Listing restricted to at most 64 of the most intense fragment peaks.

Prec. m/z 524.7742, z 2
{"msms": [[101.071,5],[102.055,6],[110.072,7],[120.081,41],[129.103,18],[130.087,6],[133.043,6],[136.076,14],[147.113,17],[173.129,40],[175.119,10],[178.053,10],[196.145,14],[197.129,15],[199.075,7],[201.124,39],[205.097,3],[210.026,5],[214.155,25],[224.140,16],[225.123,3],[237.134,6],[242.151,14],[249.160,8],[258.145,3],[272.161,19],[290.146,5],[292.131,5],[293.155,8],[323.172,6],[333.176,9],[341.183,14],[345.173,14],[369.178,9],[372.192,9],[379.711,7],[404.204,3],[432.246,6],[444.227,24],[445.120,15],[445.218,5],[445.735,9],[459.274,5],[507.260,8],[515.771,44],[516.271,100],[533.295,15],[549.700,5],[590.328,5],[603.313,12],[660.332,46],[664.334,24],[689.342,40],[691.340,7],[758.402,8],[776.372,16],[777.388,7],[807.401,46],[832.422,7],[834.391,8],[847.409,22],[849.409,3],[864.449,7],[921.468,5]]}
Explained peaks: 147.113 [y(1)]; 603.313 [y(6)]; 660.332 [y(7)]; 807.401 [y(8)]; 404.204 [y(8)++]; 242.151 [b(2)]; 129.103 [y(1)-H2O]; 130.087 [y(1)-NH3]; 258.145 [y(2)-NH3]; 293.155 [y(6)-H2O++]; 224.140 [b(2)-H2O]; 225.123 [b(2)-NH3]; 372.192 [b(3)-NH3]; 101.071 [a(1)]; 214.155 [a(2)]; 515.771 [precursor-H2O++]; 205.097 [int FG]; 292.131 [int FGS]; 120.081 [F immonium]
Matches:
* QLFGSPSGQK	0.99
Mods: none; Monoisotopic mass: 1047.5349 Da; Error: -1.0 ppm; Intensity explained: 34%; Protein match: Lactotransferrin (LTF, P02788); Peptide ends: one end was not made by the enzyme

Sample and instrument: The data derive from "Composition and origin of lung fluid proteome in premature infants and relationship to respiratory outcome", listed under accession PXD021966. The sample was sourced from Homo sapiens. Experimental condition: material: tracheal aspirate; clinical group: intubated premature infant with lung injury. Protease used: trypsin. The measurements used Q Exactive as the mass spectrometer and HCD for fragmentation.